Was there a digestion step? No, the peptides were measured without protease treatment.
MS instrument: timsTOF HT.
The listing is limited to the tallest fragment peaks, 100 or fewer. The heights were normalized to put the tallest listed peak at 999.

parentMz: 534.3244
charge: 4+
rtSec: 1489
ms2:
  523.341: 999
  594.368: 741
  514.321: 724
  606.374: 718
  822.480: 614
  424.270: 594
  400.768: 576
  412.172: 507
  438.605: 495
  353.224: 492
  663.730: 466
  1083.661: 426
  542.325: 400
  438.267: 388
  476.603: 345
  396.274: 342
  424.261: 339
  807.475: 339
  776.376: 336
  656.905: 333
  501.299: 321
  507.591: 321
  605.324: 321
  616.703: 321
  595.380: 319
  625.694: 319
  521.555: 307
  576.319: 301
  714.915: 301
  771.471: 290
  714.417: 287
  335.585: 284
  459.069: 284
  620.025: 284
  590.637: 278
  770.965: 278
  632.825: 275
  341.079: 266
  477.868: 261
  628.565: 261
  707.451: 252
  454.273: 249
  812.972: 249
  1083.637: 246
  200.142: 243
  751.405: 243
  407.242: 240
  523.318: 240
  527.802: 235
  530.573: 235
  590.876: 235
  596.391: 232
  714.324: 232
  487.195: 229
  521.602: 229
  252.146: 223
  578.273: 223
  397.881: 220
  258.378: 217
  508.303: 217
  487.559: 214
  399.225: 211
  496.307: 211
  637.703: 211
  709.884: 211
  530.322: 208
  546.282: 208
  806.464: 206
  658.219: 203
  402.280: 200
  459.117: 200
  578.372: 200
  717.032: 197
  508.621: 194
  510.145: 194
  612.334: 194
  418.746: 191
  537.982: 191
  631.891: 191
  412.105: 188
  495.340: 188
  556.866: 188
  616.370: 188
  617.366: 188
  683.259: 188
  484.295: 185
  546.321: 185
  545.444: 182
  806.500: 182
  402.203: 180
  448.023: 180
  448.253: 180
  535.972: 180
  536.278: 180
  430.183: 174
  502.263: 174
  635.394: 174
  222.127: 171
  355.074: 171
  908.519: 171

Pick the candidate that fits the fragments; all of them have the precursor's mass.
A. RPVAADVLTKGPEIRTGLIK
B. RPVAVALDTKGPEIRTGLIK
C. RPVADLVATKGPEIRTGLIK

B fits best. Number of matched b and y ions: 10 for A, 18 for B and 10 for C.

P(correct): 99%
Assignments: 353.224 -> b3, 400.768 -> y7²⁺, 407.242 -> b4-NH3, 424.270 -> b4, 438.267 -> y12³⁺, 438.605 -> y12³⁺ isotope, 476.603 -> y13³⁺, 495.340 -> a5, 514.321 -> y5-NH3, 523.341 -> b5, 537.982 -> y15³⁺, 542.325 -> y10²⁺, 546.321 -> b11-NH3²⁺, 594.368 -> b6, 606.374 -> y11²⁺, 625.694 -> b18³⁺, 656.905 -> y12²⁺, 707.451 -> b7, 714.417 -> y13²⁺, 714.915 -> y13²⁺ isotope, 770.965 -> y14²⁺, 771.471 -> y14²⁺ isotope, 806.464 -> y15²⁺, 822.480 -> b8, 1083.661 -> y10